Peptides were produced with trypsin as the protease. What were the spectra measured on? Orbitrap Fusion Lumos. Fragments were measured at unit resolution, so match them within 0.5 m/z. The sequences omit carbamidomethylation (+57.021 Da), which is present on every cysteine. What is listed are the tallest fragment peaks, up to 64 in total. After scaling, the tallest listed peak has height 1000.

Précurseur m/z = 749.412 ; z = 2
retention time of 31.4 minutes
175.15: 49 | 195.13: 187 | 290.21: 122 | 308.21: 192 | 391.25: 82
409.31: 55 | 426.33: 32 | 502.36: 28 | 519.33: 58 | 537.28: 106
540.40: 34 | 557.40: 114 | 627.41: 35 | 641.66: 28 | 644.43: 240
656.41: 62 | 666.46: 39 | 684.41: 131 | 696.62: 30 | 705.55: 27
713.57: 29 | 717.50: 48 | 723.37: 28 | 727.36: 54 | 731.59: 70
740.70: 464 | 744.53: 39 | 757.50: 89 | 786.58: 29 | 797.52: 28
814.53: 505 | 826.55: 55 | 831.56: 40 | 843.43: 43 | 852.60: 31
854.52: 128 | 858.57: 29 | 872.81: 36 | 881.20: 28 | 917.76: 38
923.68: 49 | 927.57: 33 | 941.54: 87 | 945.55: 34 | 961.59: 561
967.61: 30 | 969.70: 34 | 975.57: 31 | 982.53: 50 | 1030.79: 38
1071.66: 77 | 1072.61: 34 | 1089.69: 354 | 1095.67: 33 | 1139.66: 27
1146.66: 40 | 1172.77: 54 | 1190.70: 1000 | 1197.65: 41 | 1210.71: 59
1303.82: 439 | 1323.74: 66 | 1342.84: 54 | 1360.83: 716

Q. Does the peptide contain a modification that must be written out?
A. Nope.

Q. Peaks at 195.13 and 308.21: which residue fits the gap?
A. The interval measures 113.08 and matches leucine or isoleucine (L/I), residue mass 113.08.

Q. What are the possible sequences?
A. HGITQFGISPTAIR - 99%

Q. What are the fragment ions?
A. 175.15 y1+, 557.40 y5+, 644.43 y6+, 757.50 y7+, 814.53 y8+, 961.59 y9+, 1089.69 y10+, 1190.70 y11+, 1303.82 y12+, 1360.83 y13+, 195.13 b2+, 308.21 b3+, 409.31 b4+, 537.28 b5+, 684.41 b6+, 854.52 b8+, 941.54 b9+, 1139.66 b11+, 1210.71 b12+, 1323.74 b13+, 540.40 y5-NH3+, 627.41 y6-NH3+, 797.52 y8-NH3+, 1071.66 y10-H2O+, 1172.77 y11-H2O+, 1342.84 y13-H2O+, 290.21 b3-H2O+, 391.25 b4-H2O+, 519.33 b5-H2O+, 666.46 b6-H2O+, 723.37 b7-H2O+, 656.41 a6+, 826.55 a8+, 740.70 precursor-H2O++

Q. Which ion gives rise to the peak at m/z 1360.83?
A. m/z 1360.83 is identified as y13+, representing the last 13 residues (GITQFGISPTAIR), charge 1+.